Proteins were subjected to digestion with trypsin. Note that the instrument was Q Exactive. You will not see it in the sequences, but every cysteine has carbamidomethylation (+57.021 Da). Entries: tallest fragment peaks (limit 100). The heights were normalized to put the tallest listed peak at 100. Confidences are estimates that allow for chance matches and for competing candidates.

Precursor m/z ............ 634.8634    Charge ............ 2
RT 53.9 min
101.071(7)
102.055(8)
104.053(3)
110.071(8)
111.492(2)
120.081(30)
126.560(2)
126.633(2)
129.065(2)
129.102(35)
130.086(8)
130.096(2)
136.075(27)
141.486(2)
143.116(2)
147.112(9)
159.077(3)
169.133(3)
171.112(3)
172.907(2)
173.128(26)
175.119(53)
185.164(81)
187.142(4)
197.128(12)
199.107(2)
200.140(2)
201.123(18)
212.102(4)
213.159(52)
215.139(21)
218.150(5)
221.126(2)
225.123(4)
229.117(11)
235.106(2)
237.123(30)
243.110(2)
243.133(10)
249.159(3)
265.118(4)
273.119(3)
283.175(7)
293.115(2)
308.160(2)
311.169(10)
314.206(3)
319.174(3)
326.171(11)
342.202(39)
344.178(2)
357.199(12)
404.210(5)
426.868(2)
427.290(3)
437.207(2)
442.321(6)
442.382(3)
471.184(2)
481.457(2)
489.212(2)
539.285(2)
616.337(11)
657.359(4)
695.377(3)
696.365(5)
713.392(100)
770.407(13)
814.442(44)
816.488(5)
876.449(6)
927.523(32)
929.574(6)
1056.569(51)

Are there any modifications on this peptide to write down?
The answer is no.

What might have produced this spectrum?
IVEITPGGVIDR (0.99)

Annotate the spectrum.
- 713.392: y7
- 185.164: a2
- 175.119: y1
- 213.159: b2
- 1056.569: y10
- 814.442: y8
- 342.202: b3
- 927.523: y9
- 215.139: internal IT
- 201.123: internal VE-CO
- 197.128: internal IT-H2O
- 357.199: y7++
- 616.337: y6
- 326.171: internal EIT-H2O
- 229.117: internal VE
- 311.169: internal PGGV
- 243.133: internal EI
- 102.055: imm E
- 696.365: y7-NH3
- 187.142: internal IT-CO
- 212.102: internal PGG
- 225.123: internal EI-H2O
- 314.206: a3
- 273.119: y2-NH3
- 695.377: y7-H2O
- 171.112: internal TP-CO
- 539.285: internal PGGVID
- 199.107: internal TP
- 344.178: internal EIT